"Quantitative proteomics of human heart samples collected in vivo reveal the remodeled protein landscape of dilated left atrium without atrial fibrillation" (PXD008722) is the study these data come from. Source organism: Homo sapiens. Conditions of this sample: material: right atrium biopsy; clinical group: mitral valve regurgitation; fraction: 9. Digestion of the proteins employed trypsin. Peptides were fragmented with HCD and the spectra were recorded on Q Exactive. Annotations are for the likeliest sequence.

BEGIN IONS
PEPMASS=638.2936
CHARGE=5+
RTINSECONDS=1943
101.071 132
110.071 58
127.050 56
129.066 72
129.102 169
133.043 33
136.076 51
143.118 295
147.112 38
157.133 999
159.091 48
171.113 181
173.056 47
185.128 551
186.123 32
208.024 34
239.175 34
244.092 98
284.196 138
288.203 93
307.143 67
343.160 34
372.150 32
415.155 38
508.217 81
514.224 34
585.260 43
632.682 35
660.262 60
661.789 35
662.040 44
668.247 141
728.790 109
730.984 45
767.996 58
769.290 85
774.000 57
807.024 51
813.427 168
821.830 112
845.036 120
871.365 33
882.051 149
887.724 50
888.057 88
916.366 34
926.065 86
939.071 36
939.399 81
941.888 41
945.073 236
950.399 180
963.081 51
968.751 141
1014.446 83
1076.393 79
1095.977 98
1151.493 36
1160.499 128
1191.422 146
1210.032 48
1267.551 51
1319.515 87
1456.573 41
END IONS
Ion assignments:
y1 +K: 147.11
y2 +C(cam): 307.14
y4 +SN: 508.22
y5 +C(cam): 668.25
y6 +T: 769.29
y7 +F: 916.37
y8 +C(cam): 1076.39
y9 +D: 1191.42
y10 +K: 1319.52
y10²⁺: 660.26
y11 +H: 1456.57
y11²⁺: 728.79
y12²⁺ +W: 821.83
y13²⁺ +V: 871.37
y15²⁺ +GT: 950.40
y16²⁺ +K: 1014.45
y17²⁺ +Y: 1095.98
y17³⁺: 730.98
y18²⁺ +E: 1160.50
y18³⁺: 774.00
y19²⁺ +V: 1210.03
y19³⁺: 807.02
y20³⁺ +N: 845.04
y21³⁺ +Q: 887.72
y22³⁺ +D: 926.07
y23³⁺ +G: 945.07
y24³⁺ +A: 968.75
b2 +AI: 185.13
b3 +V: 284.20
y1-H2O: 129.10
y15-NH3²⁺: 941.89
y18-H2O²⁺: 1151.49
a2: 157.13
int(AG): 129.07
int(VA-CO): 143.12
int(VA): 171.11
int(GD): 173.06
int(KG): 186.12
int(DQ): 244.09
int(NVE): 343.16
int(AGDQ): 372.15
int(GDQN): 415.16
imm Q: 101.07
imm H: 110.07
imm C(cam): 133.04
imm Y: 136.08
imm W: 159.09
y21³⁺ iso1: 888.06
Likeliest peptide: AIVAGDQNVEYKGTVWHKDC(cam)FTC(cam)SNC(cam)K [confident, 99%]
PTMs: carbamidomethylation on C20, carbamidomethylation on C23 and carbamidomethylation on C26 | Chemical formula: C136H207N39O44S3 | Calculated monoisotopic mass: 3186.4321 Da | Precursor error: -0.2 ppm | Matched intensity: 85% | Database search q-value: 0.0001 | Taxon: Homo sapiens | Precursor neutral mass: 3186.432 Da